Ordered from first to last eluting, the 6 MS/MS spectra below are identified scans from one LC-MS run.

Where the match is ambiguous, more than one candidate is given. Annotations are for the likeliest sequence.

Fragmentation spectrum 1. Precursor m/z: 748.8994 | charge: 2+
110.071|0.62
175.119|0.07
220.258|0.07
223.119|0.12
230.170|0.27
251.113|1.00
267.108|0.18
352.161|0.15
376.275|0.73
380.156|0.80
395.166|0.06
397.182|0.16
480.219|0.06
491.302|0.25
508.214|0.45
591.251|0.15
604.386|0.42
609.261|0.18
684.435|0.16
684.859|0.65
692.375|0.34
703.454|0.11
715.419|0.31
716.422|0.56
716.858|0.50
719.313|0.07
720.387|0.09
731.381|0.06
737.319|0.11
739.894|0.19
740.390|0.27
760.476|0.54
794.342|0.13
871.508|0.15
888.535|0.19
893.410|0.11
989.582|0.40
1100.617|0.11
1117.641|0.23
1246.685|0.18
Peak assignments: b2 at 251.113, b3 at 380.156, y1 at 376.275, immonium H at 110.071, y5 at 760.476, b4 at 508.214, y3 at 604.386, y7 at 989.582, y10++ at 692.375, precursor-NH3++ at 740.390, intact tag at 230.170, y2 at 491.302, y8 at 1117.641, precursor-H2O++ at 739.894, y6 at 888.535, int HE at 267.108, y9 at 1246.685, b5 at 609.261, b5-H2O at 591.251, a3 at 352.161, y6-NH3 at 871.508, b7 at 794.342, a2 at 223.119, b6 at 737.319, y4 at 703.454, b8 at 893.410, y8-NH3 at 1100.617, b6-H2O at 719.313, a4 at 480.219, int HEQ at 395.166
Candidate: (ac)-AHEQTQGVLDK(tmt)
P(correct): 0.99
Also possible: -
Precursor mass error: +0.6 ppm
Species: Oceanidesulfovibrio marinus

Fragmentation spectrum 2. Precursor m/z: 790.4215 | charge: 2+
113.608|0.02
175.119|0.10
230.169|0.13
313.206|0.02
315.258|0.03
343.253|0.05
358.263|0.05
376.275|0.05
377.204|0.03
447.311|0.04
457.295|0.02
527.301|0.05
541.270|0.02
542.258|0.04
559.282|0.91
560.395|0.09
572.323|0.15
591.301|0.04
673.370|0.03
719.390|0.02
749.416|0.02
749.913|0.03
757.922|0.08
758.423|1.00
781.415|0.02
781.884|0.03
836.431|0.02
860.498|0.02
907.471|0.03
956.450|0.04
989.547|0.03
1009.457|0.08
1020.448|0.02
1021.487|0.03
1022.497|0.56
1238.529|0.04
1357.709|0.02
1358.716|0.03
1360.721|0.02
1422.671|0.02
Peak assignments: precursor-CH4SO++ at 758.423, intact tag at 230.169, y3 at 560.395, b3-CH4SO at 527.301, y1 at 376.275, y1-H2O at 358.263, y2 at 447.311, b7-CH4SO at 956.450, b3 at 591.301, y7 at 989.547, b1 at 377.204, precursor-H2O++ at 781.415, b7 at 1020.448, y6 at 860.498
Candidate: (tmt)-M(ox)VDENADIAK(tmt)
P(correct): 0.90
Also possible: -
Precursor mass error: -2.8 ppm
Species: Oceanidesulfovibrio marinus

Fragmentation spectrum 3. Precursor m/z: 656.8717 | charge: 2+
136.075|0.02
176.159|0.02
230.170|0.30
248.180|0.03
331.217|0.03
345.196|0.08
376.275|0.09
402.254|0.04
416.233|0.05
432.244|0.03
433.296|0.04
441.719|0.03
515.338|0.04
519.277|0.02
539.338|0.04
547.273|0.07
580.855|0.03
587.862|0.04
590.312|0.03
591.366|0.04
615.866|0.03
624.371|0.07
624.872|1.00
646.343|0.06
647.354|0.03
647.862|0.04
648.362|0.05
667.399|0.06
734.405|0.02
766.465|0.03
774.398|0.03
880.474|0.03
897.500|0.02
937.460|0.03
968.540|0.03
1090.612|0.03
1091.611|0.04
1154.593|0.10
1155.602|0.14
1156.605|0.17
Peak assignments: intact tag at 230.170, y1 at 376.275, b1 at 345.196, b3 at 547.273, y3 at 667.399, b4 at 646.343, b2 at 416.233, precursor-H2O++ 13C at 648.362, y2 at 539.338, precursor-H2O++ at 647.862, b5 at 774.398, y6 at 968.540, y5-NH3 at 880.474, b6 at 937.460, y4 at 766.465, y5 at 897.500, immonium Y at 136.075, a3 at 519.277
Candidate: (tmt)-DAMVQYK(tmt)
P(correct): 0.99
Also possible: -
Precursor mass error: +2.0 ppm
Species: Oceanidesulfovibrio marinus

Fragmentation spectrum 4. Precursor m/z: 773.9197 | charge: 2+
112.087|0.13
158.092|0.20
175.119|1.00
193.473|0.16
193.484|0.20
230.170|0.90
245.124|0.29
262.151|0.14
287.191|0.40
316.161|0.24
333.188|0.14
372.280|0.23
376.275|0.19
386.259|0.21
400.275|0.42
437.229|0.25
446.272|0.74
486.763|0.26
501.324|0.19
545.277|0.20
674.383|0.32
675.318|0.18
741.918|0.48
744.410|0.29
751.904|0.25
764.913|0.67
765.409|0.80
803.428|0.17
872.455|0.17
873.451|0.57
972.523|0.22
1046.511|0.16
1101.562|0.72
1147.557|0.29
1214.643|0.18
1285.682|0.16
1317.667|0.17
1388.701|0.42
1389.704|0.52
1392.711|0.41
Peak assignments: y1 at 175.119, intact tag at 230.170, precursor-NH3++ at 765.409, y4 at 446.272, b8 at 1101.562, precursor-H2O++ at 764.913, b6 at 873.451, b2 at 400.275, b1 at 287.191, y6 at 674.383, y2-NH3 at 245.124, y10 at 1147.557, b5 at 744.410, y3-NH3 at 316.161, a2 at 372.280, b7 at 972.523, y1-NH3 at 158.092, b3 at 501.324, b9 at 1214.643, y7 at 803.428, b10 at 1285.682, y9 at 1046.511, y2 at 262.151, y3 at 333.188, immonium R-NH3 at 112.087
Candidate: (tmt)-GLTNEEVEIASR
P(correct): 0.99
Also possible: -
Precursor mass error: +3.0 ppm
Species: Oceanidesulfovibrio marinus

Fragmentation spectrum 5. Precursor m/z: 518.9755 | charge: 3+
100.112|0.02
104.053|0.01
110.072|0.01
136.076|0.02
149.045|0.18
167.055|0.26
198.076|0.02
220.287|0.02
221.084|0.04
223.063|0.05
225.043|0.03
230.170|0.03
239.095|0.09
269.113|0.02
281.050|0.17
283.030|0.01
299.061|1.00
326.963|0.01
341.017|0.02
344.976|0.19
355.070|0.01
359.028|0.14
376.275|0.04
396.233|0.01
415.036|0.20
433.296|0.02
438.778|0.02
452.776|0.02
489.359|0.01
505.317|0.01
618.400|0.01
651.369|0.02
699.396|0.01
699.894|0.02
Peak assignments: y1 at 376.275, intact tag at 230.170, b5++ at 452.776, y4 at 651.369, y2 at 433.296, immonium Y at 136.076, b4++ at 396.233, immonium M at 104.053
Candidate: (tmt)-REIYLMSGK(tmt)
P(correct): 0.90
Also possible: -
Precursor mass error: +2.7 ppm
Species: Oceanidesulfovibrio marinus

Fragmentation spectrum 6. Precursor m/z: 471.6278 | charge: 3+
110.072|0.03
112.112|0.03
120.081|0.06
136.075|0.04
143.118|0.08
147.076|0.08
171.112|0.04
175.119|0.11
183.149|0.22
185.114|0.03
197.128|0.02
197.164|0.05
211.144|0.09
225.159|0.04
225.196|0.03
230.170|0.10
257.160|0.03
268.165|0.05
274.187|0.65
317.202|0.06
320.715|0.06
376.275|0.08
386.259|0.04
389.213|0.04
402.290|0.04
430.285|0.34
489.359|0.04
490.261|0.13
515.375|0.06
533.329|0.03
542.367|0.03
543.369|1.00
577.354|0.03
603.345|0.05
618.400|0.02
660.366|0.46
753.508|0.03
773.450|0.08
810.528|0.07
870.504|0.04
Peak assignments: b3 at 543.369, y2 at 274.187, y6 at 660.366, b2 at 430.285, int LP-CO at 183.149, y4 at 490.261, y1 at 175.119, intact tag at 230.170, int LP at 211.144, y7 at 773.450, int IG-CO at 143.118, b6 at 810.528, b1 at 317.202, a3 at 515.375, int PIG at 268.165, y5 at 603.345, a2 at 402.290, y8 at 870.504, int IG at 171.112, y3 at 389.213, y2-NH3 at 257.160, b5 at 753.508
Candidate: (tmt)-SLLPIGITDVR
P(correct): 0.99
Also possible: -
Precursor mass error: +1.0 ppm
Species: Oceanidesulfovibrio marinus

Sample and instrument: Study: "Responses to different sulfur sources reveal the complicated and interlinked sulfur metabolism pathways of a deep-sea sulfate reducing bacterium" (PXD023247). The analysed material came from Oceanidesulfovibrio marinus. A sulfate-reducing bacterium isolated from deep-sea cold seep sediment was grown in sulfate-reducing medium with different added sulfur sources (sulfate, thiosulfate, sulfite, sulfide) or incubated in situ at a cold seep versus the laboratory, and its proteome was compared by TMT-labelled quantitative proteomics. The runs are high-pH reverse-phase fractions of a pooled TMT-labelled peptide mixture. Sample conditions: run type: fraction series; strain: CS1; material: cells. Proteins were proteolysed with trypsin. The peptide ions were fragmented by HCD; the mass spectrometer was Q Exactive Plus.